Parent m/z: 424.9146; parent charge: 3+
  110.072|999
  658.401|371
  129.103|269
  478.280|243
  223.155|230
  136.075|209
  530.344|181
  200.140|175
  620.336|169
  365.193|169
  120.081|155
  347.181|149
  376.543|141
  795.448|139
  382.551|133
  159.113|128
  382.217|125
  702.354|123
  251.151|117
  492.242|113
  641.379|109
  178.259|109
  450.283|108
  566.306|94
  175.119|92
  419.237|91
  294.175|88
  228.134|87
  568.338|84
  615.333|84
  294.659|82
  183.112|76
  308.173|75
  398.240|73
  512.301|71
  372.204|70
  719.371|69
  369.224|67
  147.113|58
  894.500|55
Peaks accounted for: {"imm. H": 110.072, "y1-H2O": 129.103, "y1": 147.113, "int IN-CO": 200.140, "a2": 223.155, "int IN": 228.134, "b2": 251.151, "b5++": 308.173, "b3-H2O": 347.181, "b3": 365.193, "b6++": 372.204, "y6++": 398.240, "prec-NH3+++": 419.237, "a4": 450.283, "b4": 478.280, "y4": 530.344, "y9++": 568.338, "b5": 615.333, "y5-NH3": 641.379, "y5": 658.401, "y6": 795.448}
Interpretation: HINIHQLRNK
P(correct): 99%
PTMs: none
Formula: C55H93N21O14
Mass error: +0.7 ppm
Backbone bonds with an ion: 7 of 9
Species: Homo sapiens
Measured neutral mass: 1271.722 Da

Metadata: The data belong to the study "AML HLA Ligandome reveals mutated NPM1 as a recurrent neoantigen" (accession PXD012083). Taxonomy: Homo sapiens. Sample details: clinical group: acute myeloid leukemia; extract: HLA-bound peptides (immunoprecipitation). Undigested sample; no protease applied. The experiment used HCD for fragmentation.